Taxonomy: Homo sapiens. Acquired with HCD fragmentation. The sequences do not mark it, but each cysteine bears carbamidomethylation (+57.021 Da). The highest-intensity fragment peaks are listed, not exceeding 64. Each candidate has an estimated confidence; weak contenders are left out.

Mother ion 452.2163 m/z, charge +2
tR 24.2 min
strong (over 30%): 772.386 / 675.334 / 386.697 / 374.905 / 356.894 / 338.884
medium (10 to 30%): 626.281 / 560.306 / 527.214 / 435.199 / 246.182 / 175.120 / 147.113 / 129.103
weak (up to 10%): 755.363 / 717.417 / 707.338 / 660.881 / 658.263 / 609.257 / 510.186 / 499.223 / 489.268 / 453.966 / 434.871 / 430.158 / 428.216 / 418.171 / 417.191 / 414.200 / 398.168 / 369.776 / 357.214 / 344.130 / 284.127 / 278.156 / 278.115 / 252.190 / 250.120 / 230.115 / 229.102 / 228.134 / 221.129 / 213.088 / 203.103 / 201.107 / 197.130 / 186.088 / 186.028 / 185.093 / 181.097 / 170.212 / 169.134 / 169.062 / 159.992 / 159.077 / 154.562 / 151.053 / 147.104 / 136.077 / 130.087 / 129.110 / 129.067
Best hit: MPDANEVK (99%)
Modifications: none; Elemental formula: C37H62N10O14S; Calculated monoisotopic mass: 902.4168 Da; Error: +1.4 ppm; Explained intensity: 56%; Stretches of unproven order: N5-E6
Fragment ions: 772.386 (y7), 386.697 (y7 2+), 675.334 (y6), 560.306 (y5), 527.214 (internal PDANE), 246.182 (y2), 129.103 (y1-H2O), 147.113 (y1), 626.281 (internal PDANEV), 130.087 (y1-NH3), 213.088 (internal PD), 430.158 (internal DANE), 201.107 (a2), 186.088 (internal AN), 185.093 (internal PD-CO), 398.168 (internal PDAN), 755.363 (y7-NH3), 284.127 (internal PDA), 489.268 (y4), 229.102 (b2), 357.214 (y3-H2O), 344.130 (b3), 414.200 (internal ANEV)